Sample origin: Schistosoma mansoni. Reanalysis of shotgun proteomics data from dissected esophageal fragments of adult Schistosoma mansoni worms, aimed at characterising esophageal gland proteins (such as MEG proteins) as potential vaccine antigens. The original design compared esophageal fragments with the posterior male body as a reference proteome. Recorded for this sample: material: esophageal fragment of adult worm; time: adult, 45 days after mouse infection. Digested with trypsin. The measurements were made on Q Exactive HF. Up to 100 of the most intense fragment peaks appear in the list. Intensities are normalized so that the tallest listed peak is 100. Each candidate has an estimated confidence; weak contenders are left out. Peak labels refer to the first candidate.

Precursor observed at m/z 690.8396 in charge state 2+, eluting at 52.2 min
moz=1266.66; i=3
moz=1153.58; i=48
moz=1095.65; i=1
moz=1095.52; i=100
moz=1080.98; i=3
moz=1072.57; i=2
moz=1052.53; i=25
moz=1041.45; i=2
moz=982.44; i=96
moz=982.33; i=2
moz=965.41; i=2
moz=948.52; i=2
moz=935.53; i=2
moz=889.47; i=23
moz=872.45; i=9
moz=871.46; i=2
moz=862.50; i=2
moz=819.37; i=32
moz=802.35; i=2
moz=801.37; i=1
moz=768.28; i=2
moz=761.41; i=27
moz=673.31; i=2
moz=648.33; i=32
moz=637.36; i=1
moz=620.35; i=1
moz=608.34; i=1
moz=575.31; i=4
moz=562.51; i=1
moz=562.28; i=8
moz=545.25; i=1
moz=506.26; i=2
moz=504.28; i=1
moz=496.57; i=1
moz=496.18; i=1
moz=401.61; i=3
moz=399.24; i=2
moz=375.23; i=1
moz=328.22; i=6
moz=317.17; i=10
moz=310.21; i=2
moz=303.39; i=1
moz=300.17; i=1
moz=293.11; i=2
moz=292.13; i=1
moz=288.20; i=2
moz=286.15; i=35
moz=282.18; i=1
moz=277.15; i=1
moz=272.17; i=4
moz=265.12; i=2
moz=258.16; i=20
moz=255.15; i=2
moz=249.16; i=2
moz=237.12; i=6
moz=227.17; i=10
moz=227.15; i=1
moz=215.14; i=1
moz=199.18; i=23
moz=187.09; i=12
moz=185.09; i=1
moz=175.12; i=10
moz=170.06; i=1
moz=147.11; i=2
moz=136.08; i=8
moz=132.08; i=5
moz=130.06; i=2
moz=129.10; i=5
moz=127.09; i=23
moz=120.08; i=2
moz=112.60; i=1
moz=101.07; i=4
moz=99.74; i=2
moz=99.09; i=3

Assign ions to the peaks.
175.12 y1 +R, 288.20 y2 +L, 562.28 y4 +C[Carbamidomethyl]N, 819.37 y6 +EQ, 982.44 y7 +Y, 1095.52 y8 +L, 286.15 b2 +VW, 399.24 b3 +L, 545.25 y4-NH3, 801.37 y6-H2O, 802.35 y6-NH3, 965.41 y7-NH3, 258.16 a2, 249.16 internal LY-CO, 265.12 internal YE-CO, 272.17 internal WL-CO, 277.15 internal LY, 293.11 internal YE, 300.17 internal WL, 101.07 imm Q, 136.08 imm Y

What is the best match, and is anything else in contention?
VWLYEQC[Carbamidomethyl]NLR (secure, 99%)
Likely interfering peptide: IITYQIGSELSR (2+), giving 227.17 b2, 328.22 b3, 375.23 y3, 648.33 y6, 761.41 y7, 889.47 y8, 1052.53 y9, 1153.58 y10, 1266.66 y11